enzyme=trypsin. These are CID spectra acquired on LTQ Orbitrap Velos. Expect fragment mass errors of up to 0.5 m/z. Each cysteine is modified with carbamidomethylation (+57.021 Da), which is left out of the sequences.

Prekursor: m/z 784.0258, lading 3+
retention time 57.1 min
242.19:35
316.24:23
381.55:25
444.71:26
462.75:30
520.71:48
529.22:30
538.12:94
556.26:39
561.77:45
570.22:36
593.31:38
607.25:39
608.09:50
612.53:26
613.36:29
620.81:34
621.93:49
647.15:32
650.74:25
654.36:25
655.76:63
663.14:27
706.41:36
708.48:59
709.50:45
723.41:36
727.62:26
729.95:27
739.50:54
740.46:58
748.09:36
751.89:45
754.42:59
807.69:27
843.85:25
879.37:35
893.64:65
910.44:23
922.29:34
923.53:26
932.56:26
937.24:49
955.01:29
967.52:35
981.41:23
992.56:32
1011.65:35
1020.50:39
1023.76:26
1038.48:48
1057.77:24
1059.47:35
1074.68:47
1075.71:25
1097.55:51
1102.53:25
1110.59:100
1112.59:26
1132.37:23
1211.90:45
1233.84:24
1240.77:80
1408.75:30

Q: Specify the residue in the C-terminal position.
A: Lysine (K)

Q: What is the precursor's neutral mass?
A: 2349.056 Da, calculated as (m/z − 1.00728) × 3.

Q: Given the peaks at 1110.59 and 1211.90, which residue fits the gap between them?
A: With a residue mass of 101.05, threonine (T) matches the gap of 101.31.

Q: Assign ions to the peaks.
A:
381.55 → y_3 +FSK
807.69 → y_7
1023.76 → y_9 +TD
1110.59 → y_10 +S
556.26 → y_10^2
1211.90 → y_11 +T
1038.48 → y_19^2
893.64 → b_8
570.22 → b_10^2 +M[+15.9949]V
1240.77 → b_11 +T
620.81 → b_11^2
1102.53 → b_20^2
593.31 → b_5 or y_5
708.48 → y_6 or b_6
879.37 → b_16^2 or y_16^2

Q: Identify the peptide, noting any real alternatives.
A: DCGIM[+15.9949]DGKM[+15.9949]VTSTDVDIVFSK (prob. 99%)

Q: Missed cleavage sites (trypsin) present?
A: Missed after K8; count 1.

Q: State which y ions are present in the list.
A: y3, y7, y9, y10, y11 and y19.